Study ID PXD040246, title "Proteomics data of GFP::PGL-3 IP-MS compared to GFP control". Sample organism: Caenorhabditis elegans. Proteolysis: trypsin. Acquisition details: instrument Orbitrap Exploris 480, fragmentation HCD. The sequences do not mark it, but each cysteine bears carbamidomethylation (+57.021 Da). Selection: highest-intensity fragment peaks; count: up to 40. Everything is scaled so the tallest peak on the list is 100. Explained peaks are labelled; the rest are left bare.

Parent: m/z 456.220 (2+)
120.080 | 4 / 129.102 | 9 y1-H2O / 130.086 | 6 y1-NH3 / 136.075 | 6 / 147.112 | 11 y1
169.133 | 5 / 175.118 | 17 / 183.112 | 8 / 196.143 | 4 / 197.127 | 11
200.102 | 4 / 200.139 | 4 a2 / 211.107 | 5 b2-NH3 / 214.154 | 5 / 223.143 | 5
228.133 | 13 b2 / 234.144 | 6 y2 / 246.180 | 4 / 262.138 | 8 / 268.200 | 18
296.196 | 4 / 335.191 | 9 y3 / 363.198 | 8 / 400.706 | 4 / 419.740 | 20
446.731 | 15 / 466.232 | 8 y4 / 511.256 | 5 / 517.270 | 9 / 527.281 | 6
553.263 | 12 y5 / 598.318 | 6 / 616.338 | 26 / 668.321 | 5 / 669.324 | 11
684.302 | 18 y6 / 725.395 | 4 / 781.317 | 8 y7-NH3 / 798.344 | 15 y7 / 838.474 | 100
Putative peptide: LNMSMTSK (very strong)
Mods: none; Monoisotopic mass: 910.4252 Da; Explained intensity: 28%; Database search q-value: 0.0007; From protein: Cullin-2 (cul-2, Q17390); Protein positions: 686-693; Observed mass: 910.425 Da; Stretches of unproven order: none